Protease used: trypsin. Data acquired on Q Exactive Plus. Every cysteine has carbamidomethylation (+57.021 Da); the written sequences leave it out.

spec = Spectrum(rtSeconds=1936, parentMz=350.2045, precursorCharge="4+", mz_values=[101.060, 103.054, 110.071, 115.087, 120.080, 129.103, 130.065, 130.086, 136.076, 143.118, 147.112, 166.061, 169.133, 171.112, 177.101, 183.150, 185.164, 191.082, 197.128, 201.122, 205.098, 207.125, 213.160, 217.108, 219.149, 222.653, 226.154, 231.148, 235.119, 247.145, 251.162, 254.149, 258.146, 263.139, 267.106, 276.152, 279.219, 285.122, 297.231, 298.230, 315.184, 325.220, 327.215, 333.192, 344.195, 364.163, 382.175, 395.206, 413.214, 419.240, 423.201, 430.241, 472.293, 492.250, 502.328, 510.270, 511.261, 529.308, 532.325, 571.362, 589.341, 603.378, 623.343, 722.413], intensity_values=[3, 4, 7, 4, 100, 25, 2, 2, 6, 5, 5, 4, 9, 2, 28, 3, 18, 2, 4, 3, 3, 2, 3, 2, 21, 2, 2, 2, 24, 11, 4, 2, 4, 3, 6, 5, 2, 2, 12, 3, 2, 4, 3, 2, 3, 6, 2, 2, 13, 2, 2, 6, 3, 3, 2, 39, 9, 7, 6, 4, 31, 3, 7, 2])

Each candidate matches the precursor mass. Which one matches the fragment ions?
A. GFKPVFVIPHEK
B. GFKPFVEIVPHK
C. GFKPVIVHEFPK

Which one? A, GFKPVFVIPHEK. Series b and y, matched ions: 10 for A, 5 for B and 5 for C.

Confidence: almost certain, 99%
Assigned peaks: imm F = 120.08; y4 = 510.27; a2 = 177.10; y1-H2O = 129.10; internal-PH = 235.12; internal-VF-CO = 219.15; internal-VI-CO = 185.16; y3 = 413.21; internal-VF = 247.15; internal-PV-CO = 169.13; y5 = 623.34; imm H = 110.07; b5 = 529.31; internal-HE = 267.11; b4 = 430.24; y2 = 276.15; y1 = 147.11; internal-KPV = 325.22; internal-PV = 197.13; y2-H2O = 258.15; internal-VI = 213.16; y4-H2O = 492.25; b2 = 205.10; internal-PVF = 344.20; y6 = 722.41; y2-NH3++ = 130.07; y1-NH3 = 130.09; b3-H2O = 315.18; b3 = 333.19; internal-KP = 226.15; internal-PH-CO = 207.13; y3-H2O = 395.21